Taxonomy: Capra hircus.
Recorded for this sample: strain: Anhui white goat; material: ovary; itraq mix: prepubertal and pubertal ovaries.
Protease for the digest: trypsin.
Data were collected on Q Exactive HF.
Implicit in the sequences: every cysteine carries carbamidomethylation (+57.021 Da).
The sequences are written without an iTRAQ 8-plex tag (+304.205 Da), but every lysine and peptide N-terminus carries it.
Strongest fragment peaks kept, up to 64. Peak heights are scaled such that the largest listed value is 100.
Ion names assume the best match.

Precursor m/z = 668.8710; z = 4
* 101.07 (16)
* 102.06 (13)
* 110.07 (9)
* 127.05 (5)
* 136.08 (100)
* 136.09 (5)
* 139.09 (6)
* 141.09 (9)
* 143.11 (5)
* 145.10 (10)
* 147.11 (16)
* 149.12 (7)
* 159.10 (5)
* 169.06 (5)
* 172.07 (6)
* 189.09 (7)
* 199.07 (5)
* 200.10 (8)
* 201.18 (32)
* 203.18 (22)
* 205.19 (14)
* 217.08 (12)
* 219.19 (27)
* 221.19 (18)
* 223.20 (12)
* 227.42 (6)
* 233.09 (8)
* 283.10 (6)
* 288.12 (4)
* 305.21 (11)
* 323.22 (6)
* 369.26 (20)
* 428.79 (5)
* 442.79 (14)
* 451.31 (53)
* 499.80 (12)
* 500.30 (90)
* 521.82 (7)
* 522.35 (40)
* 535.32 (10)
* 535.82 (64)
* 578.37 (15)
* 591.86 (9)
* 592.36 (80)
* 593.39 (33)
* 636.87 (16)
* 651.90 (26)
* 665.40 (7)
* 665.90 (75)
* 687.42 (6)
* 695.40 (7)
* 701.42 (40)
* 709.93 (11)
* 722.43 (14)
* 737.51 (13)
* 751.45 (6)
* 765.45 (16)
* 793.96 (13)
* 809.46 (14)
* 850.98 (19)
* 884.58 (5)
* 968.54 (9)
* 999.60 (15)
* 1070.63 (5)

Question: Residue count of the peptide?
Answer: The peptide is 16 residues long.

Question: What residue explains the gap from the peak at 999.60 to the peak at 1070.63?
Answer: Difference 71.03, in line with alanine (A) (residue mass 71.04).

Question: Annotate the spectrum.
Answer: 451.31 is y(1) | 522.35 is y(2) | 593.39 is y(3) | 722.43 is y(4) | 809.46 is y(5) | 737.51 is b(1) | 369.26 is b(1)^2 | 884.58 is b(2) | 442.79 is b(2)^2 | 999.60 is b(3) | 500.30 is b(3)^2 | 1070.63 is b(4) | 535.82 is b(4)^2 | 592.36 is b(5)^2 | 665.90 is b(6)^2 | 701.42 is b(7)^2 | 765.45 is b(8)^2 | 793.96 is b(9)^2 | 850.98 is b(10)^2 | 172.07 is int GN | 189.09 is int SE-CO | 199.07 is int SE-H2O | 200.10 is int AQ | 217.08 is int SE | 101.07 is immonium Q | 102.06 is immonium E | 136.08 is immonium Y

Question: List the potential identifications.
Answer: KFN[+0.9840]ALFAQGNYSEAAK (prob. 99%)

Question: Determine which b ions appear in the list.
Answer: b1, b2, b3, b4, b5, b6, b7, b8, b9 and b10.